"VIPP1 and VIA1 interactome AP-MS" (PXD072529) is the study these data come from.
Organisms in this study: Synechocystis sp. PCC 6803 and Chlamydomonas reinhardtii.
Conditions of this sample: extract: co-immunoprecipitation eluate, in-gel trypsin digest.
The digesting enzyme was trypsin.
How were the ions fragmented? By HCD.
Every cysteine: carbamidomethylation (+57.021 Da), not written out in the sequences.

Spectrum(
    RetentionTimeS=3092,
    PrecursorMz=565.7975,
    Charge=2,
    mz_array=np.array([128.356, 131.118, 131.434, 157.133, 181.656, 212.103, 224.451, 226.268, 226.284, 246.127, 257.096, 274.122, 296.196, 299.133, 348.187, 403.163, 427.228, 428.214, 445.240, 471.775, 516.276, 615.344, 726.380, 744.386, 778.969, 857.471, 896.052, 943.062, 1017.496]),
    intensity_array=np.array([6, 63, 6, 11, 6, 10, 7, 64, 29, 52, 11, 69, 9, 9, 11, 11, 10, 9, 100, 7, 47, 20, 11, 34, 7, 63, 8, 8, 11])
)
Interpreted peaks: 212.10 (internal-PN), 246.13 (a2), 274.12 (b2), 299.13 (internal-PNS), 348.19 (y3), 403.16 (internal-CIE), 427.23 (y4-H2O), 428.21 (y4-NH3), 445.24 (y4), 516.28 (y5), 615.34 (y6), 726.38 (y7-H2O), 744.39 (y7), 857.47 (y8), 1017.50 (y9)
Peptide candidates:
* LCIEVAPNSK: 99%
Formula: C48H83N13O16S
Error: +0.3 ppm
Matched intensity: 66%
Backbone bonds with an ion: 7 of 9
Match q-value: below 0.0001
Precursor neutral mass: 1129.580 Da
Stretches of unproven order: N8-K10